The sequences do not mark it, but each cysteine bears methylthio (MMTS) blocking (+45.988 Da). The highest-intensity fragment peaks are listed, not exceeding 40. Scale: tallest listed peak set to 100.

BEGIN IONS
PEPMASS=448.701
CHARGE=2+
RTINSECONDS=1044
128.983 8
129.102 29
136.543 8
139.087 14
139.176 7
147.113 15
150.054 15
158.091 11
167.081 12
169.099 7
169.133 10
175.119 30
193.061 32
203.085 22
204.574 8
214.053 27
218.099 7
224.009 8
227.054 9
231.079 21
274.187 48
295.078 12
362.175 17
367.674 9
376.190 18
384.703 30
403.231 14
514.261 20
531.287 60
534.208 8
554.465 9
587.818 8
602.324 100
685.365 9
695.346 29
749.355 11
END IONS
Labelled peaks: y1 +R = 175.12, y2 +V = 274.19, y3 +E = 403.23, y4 +Q = 531.29, y5 +A = 602.32, y6 +M[+15.9949] = 749.36, b2 +M[+15.9949]M[+15.9949] = 295.08, y1-NH3 = 158.09, y4-NH3 = 514.26, y6-CH4SO = 685.37, b2-CH4SO = 231.08
Best match: M[+15.9949]M[+15.9949]AQEVR
Chance of being right: 99%
Not ruled out: none
Formula: C34H61N11O13S2
Matched intensity: 48%
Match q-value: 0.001
Source protein: dynamin GTPase (AXG93_1838s1110, A0A176WGT2)
Protein positions: 768-774
Organism: Marchantia polymorpha
Observed mass: 895.387 Da

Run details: Source organism: Marchantia polymorpha. Digestion of the proteins employed trypsin. Note that the data were acquired on Orbitrap Exploris 480 with HCD fragmentation.